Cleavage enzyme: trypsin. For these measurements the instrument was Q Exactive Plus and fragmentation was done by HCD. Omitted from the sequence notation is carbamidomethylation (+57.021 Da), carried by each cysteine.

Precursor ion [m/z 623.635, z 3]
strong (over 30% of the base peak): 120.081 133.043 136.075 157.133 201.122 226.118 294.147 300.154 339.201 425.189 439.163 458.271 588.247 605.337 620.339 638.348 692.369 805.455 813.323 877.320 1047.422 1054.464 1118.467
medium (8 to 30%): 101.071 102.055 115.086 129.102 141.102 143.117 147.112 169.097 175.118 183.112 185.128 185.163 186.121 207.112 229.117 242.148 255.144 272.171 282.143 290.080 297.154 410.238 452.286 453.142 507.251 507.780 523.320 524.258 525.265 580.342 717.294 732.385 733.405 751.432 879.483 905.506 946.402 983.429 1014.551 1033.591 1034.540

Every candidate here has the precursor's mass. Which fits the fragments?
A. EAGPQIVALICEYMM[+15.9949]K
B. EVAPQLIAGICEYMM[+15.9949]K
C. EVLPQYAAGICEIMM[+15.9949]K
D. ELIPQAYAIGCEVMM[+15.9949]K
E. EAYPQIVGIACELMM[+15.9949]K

B = EVAPQLIAGICEYMM[+15.9949]K. Matching b and y ions: 8 for A, 15 for B, 4 for C, 7 for D and 3 for E.

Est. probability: 0.95
Other contenders: EVAPQLIAGICEYM[+15.9949]MK, 0.05
Explained peaks for the leading candidate: imm(Q) (101.071), a1 (102.055), y1-H2O (129.102), imm(C(cam)) (133.043), imm(Y) (136.075), y1 (147.112), a2 (201.122), b2 (229.117), internal-IAG (242.148), b3-H2O (282.143), y2 (294.147), internal-APQ (297.154), b3 (300.154), internal-PQL (339.201), internal-APQL (410.238), y3 (425.189), y6^2 (439.163), internal-PQLI (452.286), internal-CEY (453.142), b5-H2O (507.251), internal-PQLIA (523.320), b5 (525.265), internal-PQLIAG (580.342), y4 (588.247), b6-H2O (620.339), b6 (638.348), y5 (717.294), b7 (751.432), y6-CH4SO (813.323), y6 (877.320), b9 (879.483), y8-CH4SO (983.429), y8 (1047.422), y9-CH4SO (1054.464), y9 (1118.467)